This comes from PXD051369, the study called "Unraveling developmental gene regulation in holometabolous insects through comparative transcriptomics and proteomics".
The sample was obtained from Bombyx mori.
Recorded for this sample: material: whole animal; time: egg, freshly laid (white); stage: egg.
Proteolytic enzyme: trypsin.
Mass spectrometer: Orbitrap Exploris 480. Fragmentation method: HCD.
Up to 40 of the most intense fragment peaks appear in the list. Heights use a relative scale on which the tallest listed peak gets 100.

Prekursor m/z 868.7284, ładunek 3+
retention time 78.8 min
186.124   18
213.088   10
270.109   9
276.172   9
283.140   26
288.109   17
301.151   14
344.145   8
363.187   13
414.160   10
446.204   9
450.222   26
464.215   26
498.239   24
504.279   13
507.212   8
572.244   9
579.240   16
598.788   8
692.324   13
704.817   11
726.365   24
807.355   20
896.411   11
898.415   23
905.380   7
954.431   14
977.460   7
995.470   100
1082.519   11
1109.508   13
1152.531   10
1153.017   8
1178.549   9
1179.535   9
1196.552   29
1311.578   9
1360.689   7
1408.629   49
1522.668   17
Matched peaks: y(3) +SEK = 363.187, y(4) +S = 450.222, y(6) +YL = 726.365, y(8) +GD = 898.415, y(9) +P = 995.470, y(9)^2 = 498.239, y(10) +N = 1109.508, y(12) +DS = 1311.578, y(14) +NP = 1522.668, y(20)^2 = 1152.531, b(3) +DGK = 301.151, b(4) +Y = 464.215, b(5) +D = 579.240, b(6) +L = 692.324, b(7) +D = 807.355, b(8) +F = 954.431, b(9) +K = 1082.519, b(10) +N = 1196.552, b(10)^2 = 598.788, b(12) +PD = 1408.629, b(12)^2 = 704.817, y(9)-H2O = 977.460, b(3)-H2O = 283.140, b(4)-H2O = 446.204, b(10)-H2O = 1178.549, b(10)-NH3 = 1179.535, int. GK = 186.124, int. PD = 213.088, int. PGD = 270.109, int. FK = 276.172, int. DLD = 344.145, int. NPDS = 414.160, int. LDFK = 504.279, int. YDLD = 507.212
Leading candidate: DGKYDLDFKNPDSNPGDYLSSEK
Assignment confidence: 0.99
Modified residues: none; Formula: C113H166N28O43; Error: -1.1 ppm; Share of listed intensity explained: 91%; Bond coverage: 16 of 22; Measured neutral mass: 2603.163 Da